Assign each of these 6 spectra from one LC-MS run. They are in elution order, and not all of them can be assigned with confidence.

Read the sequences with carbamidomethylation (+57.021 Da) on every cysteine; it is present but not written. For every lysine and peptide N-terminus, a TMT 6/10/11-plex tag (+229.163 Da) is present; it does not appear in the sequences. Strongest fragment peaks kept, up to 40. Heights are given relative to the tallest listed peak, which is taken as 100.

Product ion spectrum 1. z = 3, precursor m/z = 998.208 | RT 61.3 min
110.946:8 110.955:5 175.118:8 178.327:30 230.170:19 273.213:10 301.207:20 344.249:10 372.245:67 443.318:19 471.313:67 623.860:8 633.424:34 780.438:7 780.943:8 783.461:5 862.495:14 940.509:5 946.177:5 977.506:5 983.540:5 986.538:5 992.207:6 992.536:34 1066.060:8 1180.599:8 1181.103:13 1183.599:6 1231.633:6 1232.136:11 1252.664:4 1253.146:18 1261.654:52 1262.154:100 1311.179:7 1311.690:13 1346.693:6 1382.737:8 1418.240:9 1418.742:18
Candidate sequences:
- AAVPSGASTGIYEALELRDNDKTR, 90%
PTMs: only the fixed ones; Cleavages seen: 9 of 23
Fragment matches:
175.118	y1
230.170	tag ion
273.213	a1
301.207	b1
344.249	a2
372.245	b2
443.318	a3
471.313	b3
623.860	y8(2+)
633.424	y3
780.438	y11(2+)
780.943	y11(2+) iso1
783.461	b7
862.495	y5
992.207	prec-18(3+)
992.536	prec-17(3+)
1066.060	b19(2+)
1180.599	b21(2+)
1181.103	b21(2+) iso1
1253.146	y21-17(2+)
1261.654	y21(2+)
1262.154	y21(2+) iso1
1311.179	y22(2+)
1311.690	y22(2+) iso1

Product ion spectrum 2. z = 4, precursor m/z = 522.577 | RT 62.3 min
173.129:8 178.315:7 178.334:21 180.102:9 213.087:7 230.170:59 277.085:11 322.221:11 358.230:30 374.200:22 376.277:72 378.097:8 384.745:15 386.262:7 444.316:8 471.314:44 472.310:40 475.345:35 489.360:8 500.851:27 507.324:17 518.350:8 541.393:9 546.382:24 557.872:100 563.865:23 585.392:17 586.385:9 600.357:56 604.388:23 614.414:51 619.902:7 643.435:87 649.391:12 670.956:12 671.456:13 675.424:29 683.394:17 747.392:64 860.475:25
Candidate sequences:
- QLEM[+15.9949]ILNKPGLK, 99%
PTMs: oxidation on M4; Cleavages seen: 11 of 11
Fragment matches:
230.170	tag ion
277.085	internal EM[+15.9949]
322.221	y4(2+)
358.230	b1
376.277	y1
444.316	internal NK-28
471.314	b2
472.310	internal NK
489.360	y2
500.851	y5(2+)
546.382	y3
557.872	y6(2+)
585.392	internal LNK
600.357	b3
614.414	y7(2+)
643.435	y4
670.956	y8(2+)
671.456	y8(2+) iso1
683.394	b4-64
747.392	b4
860.475	b5

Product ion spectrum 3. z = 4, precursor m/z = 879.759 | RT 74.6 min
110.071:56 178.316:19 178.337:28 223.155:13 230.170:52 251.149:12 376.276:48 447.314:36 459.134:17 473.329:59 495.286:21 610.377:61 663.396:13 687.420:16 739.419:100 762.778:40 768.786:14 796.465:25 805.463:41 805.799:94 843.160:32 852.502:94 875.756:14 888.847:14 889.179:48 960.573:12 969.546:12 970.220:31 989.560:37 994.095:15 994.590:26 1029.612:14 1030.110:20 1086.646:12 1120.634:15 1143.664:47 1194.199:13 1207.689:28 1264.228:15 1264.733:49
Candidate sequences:
- EALEKTEKQLEAIDQLHLEYAK, 90%
PTMs: only the fixed ones; Cleavages seen: 10 of 21
Fragment matches:
110.071	immonium H
223.155	internal LH-28
230.170	tag ion
251.149	internal LH
376.276	y1
447.314	y2
495.286	y6(2+)
610.377	y3
739.419	y4
762.778	b14(3+)
805.463	b15(3+)
805.799	b15(3+) iso1
843.160	b16(3+)
852.502	y5
888.847	b17(3+)
969.546	b19(3+)
989.560	y6
994.095	b11(2+)
994.590	b11(2+) iso1
1029.612	b12(2+)
1030.110	b12(2+) iso1
1120.634	y15-17(2+)
1143.664	b14(2+)
1207.689	b15(2+)
1264.228	b16(2+)

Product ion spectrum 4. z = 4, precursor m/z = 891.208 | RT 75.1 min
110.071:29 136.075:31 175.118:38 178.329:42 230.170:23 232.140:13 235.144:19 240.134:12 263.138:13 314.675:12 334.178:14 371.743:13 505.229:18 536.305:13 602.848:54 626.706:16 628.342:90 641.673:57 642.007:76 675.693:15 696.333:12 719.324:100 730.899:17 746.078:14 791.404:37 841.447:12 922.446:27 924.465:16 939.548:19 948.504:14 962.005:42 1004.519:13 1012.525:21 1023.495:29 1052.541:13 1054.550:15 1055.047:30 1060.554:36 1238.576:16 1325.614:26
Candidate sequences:
- CDVDIRKDLYANTVLSGGSTM[+15.9949]YPGIADR, 60%
Fragment matches:
136.075	immonium Y
175.118	y1
230.170	tag ion
314.675	y6(2+)
505.229	b2
628.342	y6
719.324	b4
730.899	b8(2+)
791.404	y7
948.504	y24(3+)

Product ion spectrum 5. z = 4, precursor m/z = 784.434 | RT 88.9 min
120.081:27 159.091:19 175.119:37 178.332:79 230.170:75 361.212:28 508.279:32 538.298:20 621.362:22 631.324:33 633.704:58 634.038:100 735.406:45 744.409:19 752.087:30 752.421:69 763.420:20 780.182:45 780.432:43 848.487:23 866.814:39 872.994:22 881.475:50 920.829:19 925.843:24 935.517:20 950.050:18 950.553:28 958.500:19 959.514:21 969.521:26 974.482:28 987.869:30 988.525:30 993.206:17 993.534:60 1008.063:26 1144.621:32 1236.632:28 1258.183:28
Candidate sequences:
- MFIGGLSWDTSKKDLTEYLSR, 99%
PTMs: only the fixed ones; Cleavages seen: 11 of 20
Fragment matches:
120.081	immonium F
159.091	immonium W
175.119	y1
230.170	tag ion
361.212	b1
508.279	b2
538.298	y4
621.362	b3
633.704	y12(3+)
634.038	y12(3+) iso1
735.406	b5
752.087	b14(3+)
752.421	b14(3+) iso1
780.182	prec-17(4+)
780.432	prec-17(4+) iso1
848.487	b6
881.475	y7
920.829	b18(3+)
935.517	b7
950.050	y12(2+)
950.553	y12(2+) iso1
1236.632	b9

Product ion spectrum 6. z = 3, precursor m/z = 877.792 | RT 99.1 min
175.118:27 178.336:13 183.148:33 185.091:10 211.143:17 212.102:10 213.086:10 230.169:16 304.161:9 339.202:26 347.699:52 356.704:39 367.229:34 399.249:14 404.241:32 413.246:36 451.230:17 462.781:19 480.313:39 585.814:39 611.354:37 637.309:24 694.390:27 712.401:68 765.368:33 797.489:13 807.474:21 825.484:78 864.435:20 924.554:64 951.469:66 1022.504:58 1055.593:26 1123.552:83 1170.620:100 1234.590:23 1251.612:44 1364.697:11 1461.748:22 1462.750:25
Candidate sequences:
- HLMTLVMDPLQTASVQWFER, 99%
PTMs: only the fixed ones; Cleavages seen: 19 of 19
Fragment matches:
175.118	y1
183.148	internal PL-28
185.091	internal DP-28
211.143	internal PL
213.086	internal DP
230.169	tag ion
304.161	y2
339.202	internal PLQ
347.699	b4-18(2+)
356.704	b4(2+)
367.229	b1
404.241	b5-18(2+)
413.246	b5(2+)
451.230	y3
462.781	b6(2+)
480.313	b2
585.814	b8(2+)
611.354	b3
637.309	y4
694.390	b4-18
712.401	b4
765.368	y5
797.489	a5
807.474	b5-18
825.484	b5
864.435	y6
924.554	b6
951.469	y7
1022.504	y8
1055.593	b7
1123.552	y9
1170.620	b8
1234.590	y10-17
1251.612	y10
1364.697	y11
1461.748	y12
1462.750	y12 iso1

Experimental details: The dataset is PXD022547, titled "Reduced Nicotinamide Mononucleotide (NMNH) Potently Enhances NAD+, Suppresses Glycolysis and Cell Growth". The sample under study is from Homo sapiens. Recorded for this sample: material: cultured cells. For digestion, trypsin was used. Mass spectrometer Orbitrap Fusion Lumos, fragmentation HCD.